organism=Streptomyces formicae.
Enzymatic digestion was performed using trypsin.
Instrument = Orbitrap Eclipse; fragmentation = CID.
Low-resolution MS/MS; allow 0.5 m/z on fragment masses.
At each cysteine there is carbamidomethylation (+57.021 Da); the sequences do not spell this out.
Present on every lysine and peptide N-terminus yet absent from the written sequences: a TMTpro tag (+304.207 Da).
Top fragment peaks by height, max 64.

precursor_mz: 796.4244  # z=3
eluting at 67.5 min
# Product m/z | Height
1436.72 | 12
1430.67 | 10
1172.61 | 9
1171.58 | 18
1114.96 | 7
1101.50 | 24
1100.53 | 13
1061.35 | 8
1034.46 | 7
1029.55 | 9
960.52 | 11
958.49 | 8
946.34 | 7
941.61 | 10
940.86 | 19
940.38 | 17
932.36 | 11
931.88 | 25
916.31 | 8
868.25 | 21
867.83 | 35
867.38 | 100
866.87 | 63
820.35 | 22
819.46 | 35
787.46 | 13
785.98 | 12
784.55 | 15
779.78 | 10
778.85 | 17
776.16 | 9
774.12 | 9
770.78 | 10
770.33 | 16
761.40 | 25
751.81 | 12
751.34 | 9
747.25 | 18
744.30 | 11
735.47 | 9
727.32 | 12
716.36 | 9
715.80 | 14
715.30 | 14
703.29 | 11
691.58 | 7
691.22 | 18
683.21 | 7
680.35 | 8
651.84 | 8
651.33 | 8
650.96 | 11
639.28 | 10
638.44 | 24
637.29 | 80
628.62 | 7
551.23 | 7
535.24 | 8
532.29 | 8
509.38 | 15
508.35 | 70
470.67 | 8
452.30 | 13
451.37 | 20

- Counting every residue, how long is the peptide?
  Number of residues: 18.

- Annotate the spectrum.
  y1: 451.37
y2: 508.35
y3: 637.29
y6: 958.49
b3: 532.29
b6: 819.46
b8: 1029.55
b9: 1100.53
b10: 1171.58
b11++: 650.96
b12++: 715.30
b15-H2O++: 866.87
y2 iso1: 509.38
y3 iso1: 638.44
b6 iso1: 820.35
b10 iso1: 1172.61

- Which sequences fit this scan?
  GIGEGTPLAAEEGTYEGK [high]